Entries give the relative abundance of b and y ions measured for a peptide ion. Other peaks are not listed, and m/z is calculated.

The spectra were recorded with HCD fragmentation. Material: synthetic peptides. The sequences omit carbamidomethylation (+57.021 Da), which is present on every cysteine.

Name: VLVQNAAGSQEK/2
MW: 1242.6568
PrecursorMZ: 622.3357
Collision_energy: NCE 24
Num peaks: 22
147.113 5 y1
213.160 100 b2
276.155 6 y2
312.228 27 b3
404.214 5 y3
440.287 11 b4
466.725 18 y9^2+
491.246 6 y4
516.259 70 y10^2+
548.267 28 y5
554.330 6 b5
572.801 18 y11^2+
619.305 48 y6
625.367 9 b6
690.342 27 y7
696.404 5 b7
804.385 69 y8
932.443 75 y9
968.516 3 b10
1031.512 77 y10
1097.559 2 b11
1144.596 5 y11

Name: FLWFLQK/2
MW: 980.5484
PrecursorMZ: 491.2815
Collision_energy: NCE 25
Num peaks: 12
147.113 3 y1
261.160 25 b2
275.171 4 y2
361.205 4 y5^2+
388.255 7 y3
417.747 3 y6^2+
447.239 4 b3
535.324 16 y4
594.307 1 b4
707.392 1 b5
721.403 100 y5
834.487 11 y6

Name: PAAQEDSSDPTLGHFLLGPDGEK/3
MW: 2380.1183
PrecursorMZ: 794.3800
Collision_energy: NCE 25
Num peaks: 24
147.113 10 y1
169.097 52 b2
240.134 25 b3
333.177 18 y3
368.193 16 b4
497.235 15 b5
556.790 20 y10^2+
585.301 12 y11^2+
602.278 28 y6
612.262 9 b6
703.813 18 b14^2+
715.362 11 y7
740.893 100 y14^2+
828.446 19 y8
833.889 14 b16^2+
885.439 12 y17^2+
890.431 14 b17^2+
901.353 35 b9
942.952 18 y18^2+
1007.474 27 y19^2+
1053.492 12 b21^2+
1071.503 13 y20^2+
1107.021 37 y21^2+
1169.595 12 y11

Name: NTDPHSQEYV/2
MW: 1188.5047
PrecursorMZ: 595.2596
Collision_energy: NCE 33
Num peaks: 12
118.086 37 y1
216.098 52 b2
281.150 69 y2
455.188 9 b8^2+
565.237 20 b5
652.269 17 b6
762.342 27 y6
780.327 21 b7
859.394 51 y7
909.370 100 b8
974.421 8 y8
1072.433 19 b9

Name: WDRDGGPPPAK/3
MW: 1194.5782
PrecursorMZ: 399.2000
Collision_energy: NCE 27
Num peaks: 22
147.113 20 y1
206.631 2 y4^2+
218.150 6 y2
255.158 19 y5^2+
283.668 1 y6^2+
315.203 29 y3
344.146 2 b6^2+
392.672 5 b7^2+
412.255 76 y4
441.199 4 b8^2+
447.743 15 y9^2+
458.215 1 b3
505.257 100 y10^2+
509.308 14 y5
525.244 1 b10^2+
566.330 2 y6
573.242 1 b4
623.351 3 y7
630.263 2 b5
687.284 37 b6
738.378 1 y8
784.337 2 b7

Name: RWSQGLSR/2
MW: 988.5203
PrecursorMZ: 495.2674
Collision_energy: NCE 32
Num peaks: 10
175.119 100 y1
262.151 12 y2
408.212 10 b7^2+
430.220 9 b3
560.315 10 y5
615.300 39 b5
647.347 36 y6
728.384 48 b6
815.416 50 b7
833.426 80 y7

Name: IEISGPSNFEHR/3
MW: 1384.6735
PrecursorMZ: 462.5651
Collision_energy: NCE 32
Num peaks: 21
156.593 2 y2^2+
175.119 43 y1
243.134 100 b2
294.648 3 y4^2+
312.178 56 y2
351.670 5 y5^2+
356.218 3 b3
395.186 7 y6^2+
441.220 34 y3
443.712 82 y7^2+
472.223 65 y8^2+
500.271 3 b5
515.739 50 y9^2+
572.281 11 y10^2+
588.289 42 y4
636.802 2 y11^2+
702.332 45 y5
789.364 55 y6
886.417 35 y7
943.438 44 y8
1030.470 59 y9

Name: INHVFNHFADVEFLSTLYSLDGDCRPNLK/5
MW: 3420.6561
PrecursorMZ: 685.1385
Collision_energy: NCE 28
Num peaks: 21
147.113 7 y1
394.216 7 y6^2+
480.240 7 y8^2+
537.753 3 y9^2+
590.958 4 b15^3+
594.296 14 y10^2+
598.286 10 b10^2+
637.812 39 y11^2+
647.820 15 b11^2+
667.003 5 y17^3+
712.341 76 b12^2+
719.343 100 y12^2+
775.885 25 y13^2+
785.875 51 b13^2+
826.409 19 y14^2+
842.418 24 b14^2+
869.925 37 y15^2+
885.934 7 b15^2+
936.457 7 b16^2+
959.473 5 y8
1074.531 5 b18^2+

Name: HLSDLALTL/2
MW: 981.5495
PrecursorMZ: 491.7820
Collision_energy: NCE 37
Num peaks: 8
132.102 38 y1
233.150 66 y2
251.150 65 b2
338.182 7 b3
453.209 44 b4
566.293 53 b5
637.330 100 b6
750.414 15 b7

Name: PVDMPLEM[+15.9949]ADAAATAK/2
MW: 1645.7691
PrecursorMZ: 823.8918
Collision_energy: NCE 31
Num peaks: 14
147.113 19 y1
197.128 31 b2
218.150 7 y2
312.155 100 b3
443.196 19 b4
532.309 12 y6
602.798 27 y12^2+
653.333 8 b6
668.318 9 y13^2+
718.373 14 y8
865.408 10 y9
1107.535 11 y11
1204.588 39 y12
1450.655 9 y14

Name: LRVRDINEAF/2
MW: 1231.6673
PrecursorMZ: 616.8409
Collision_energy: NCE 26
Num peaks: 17
166.086 27 y1
237.123 14 y2
270.192 7 b2
320.698 83 b5^2+
366.166 8 y3
369.261 4 b3
377.240 8 b6^2+
434.262 15 b7^2+
480.209 5 y4
498.783 100 b8^2+
525.362 11 b4
534.301 85 b9^2+
560.299 7 y9^2+
593.293 49 y5
640.389 93 b5
864.421 5 y7
963.489 23 y8

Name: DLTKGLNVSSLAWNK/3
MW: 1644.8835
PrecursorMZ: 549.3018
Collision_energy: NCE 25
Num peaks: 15
147.113 46 y1
229.118 24 b2
261.156 31 y2
359.698 13 y6^2+
403.214 14 y7^2+
447.235 25 y3
509.769 13 y9^2+
518.272 74 y4
628.366 42 b6
631.356 78 y5
709.394 52 y13^2+
718.388 100 y6
742.409 52 b7
805.420 41 y7
841.478 19 b8

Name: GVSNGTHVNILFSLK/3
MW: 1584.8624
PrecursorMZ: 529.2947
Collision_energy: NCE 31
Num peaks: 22
147.113 9 y1
157.097 18 b2
244.129 2 b3
260.197 6 y2
304.194 1 y5^2+
347.229 9 y3
358.172 1 b4
433.709 1 b9^2+
490.251 1 b10^2+
494.297 11 y4
535.821 15 y9^2+
586.345 4 y10^2+
607.381 8 y5
614.856 16 y11^2+
671.878 13 y12^2+
715.394 100 y13^2+
834.508 13 y7
866.411 1 b9
933.577 9 y8
979.496 1 b10
1070.636 5 y9
1228.705 1 y11